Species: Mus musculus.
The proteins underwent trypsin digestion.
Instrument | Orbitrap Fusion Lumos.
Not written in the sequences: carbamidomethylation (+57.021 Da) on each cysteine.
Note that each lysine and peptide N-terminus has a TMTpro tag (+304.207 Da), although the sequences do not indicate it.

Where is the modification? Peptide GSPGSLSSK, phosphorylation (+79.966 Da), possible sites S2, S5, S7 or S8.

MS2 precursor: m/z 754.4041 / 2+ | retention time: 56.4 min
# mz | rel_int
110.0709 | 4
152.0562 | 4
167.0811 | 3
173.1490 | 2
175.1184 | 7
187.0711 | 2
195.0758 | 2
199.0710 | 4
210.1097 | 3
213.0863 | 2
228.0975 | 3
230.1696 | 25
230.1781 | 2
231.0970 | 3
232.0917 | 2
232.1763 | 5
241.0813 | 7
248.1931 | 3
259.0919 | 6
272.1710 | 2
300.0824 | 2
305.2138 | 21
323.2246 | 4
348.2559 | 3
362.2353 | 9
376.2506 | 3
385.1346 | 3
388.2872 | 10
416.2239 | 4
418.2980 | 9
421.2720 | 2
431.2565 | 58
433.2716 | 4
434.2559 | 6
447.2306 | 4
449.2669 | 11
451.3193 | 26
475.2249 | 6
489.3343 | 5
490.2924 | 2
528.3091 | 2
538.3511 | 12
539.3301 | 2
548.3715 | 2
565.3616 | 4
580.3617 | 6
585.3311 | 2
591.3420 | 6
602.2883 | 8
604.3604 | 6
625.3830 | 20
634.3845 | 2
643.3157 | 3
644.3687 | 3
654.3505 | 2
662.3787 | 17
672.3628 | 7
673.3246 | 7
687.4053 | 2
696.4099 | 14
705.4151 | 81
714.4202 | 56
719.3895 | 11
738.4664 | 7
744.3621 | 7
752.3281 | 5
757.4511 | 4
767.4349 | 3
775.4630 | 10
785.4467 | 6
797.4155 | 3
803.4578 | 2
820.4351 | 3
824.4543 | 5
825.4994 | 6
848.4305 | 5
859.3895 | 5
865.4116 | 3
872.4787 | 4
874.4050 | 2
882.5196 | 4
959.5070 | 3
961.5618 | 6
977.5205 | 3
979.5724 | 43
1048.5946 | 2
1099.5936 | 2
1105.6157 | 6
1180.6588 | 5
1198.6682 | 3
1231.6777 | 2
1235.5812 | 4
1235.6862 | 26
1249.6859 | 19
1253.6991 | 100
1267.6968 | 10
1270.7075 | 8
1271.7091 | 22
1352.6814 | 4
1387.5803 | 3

S2 fits y5 at 825.4994, y6 at 882.5196 and y7 at 979.5724; the alternative, S5, fails to. S2 accounts for y3 at 625.3830, y4 at 738.4664 and y7 at 979.5724, which S7 cannot do. Modification at S2 explains y2 at 538.3511, y3 at 625.3830 and y7 at 979.5724; modification at S8 does not. The residue carrying it is S2: GS(+79.97)PGSLSSK.

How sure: 0.99
Marked peaks: 305.2138 -> tag ion; 362.2353 -> b1; 431.2565 -> b2-H3PO4; 451.3193 -> y1; 490.2924 -> y7^2+; 528.3091 -> b3-H3PO4; 538.3511 -> y2; 585.3311 -> b4-H3PO4; 625.3830 -> y3; 672.3628 -> b5-H3PO4; 705.4151 -> precursor-H3PO4^2+; 738.4664 -> y4; 752.3281 -> b5-H2O; 785.4467 -> b6-H3PO4; 825.4994 -> y5; 865.4116 -> b6-H2O; 872.4787 -> b7-H3PO4; 882.5196 -> y6; 959.5070 -> b8-H3PO4; 961.5618 -> y7-H2O; 979.5724 -> y7; 1048.5946 -> y8-H3PO4